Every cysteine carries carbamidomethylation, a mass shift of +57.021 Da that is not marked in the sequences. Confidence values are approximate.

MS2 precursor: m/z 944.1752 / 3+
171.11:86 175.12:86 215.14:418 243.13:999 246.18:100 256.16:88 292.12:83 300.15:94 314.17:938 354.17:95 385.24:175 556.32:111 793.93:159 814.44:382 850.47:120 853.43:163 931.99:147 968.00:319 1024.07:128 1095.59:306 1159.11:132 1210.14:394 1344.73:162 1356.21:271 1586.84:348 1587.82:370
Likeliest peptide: IEAVTGAAALAYLNGAEEQLKEAASLVK - good
Modifications: none; Calculated mass: 2829.5124 Da; Explained intensity: 59%; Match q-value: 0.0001; Protein match: Alanine--tRNA ligase (alaS, Q9I553); Residues: 694-721; Precursor neutral mass: 2829.504 Da
Matched peaks:
b2+: 243.13
b3+: 314.17
a2+: 215.14
y15+: 1586.84
y12+: 1344.73
y15++: 793.93
y17++: 931.99
y23++: 1159.11
y19++: 1024.07
y16++: 850.47
y2+: 246.18
internal EAV: 300.15
internal AAL: 256.16
internal AV: 171.11

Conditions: Taxonomy: Pseudomonas aeruginosa PAO1. Experimental condition: material: cells; medium: M9 minimal medium; time: 16 h (mid-log phase). Cleaved with trypsin. The measurements were made on Q Exactive.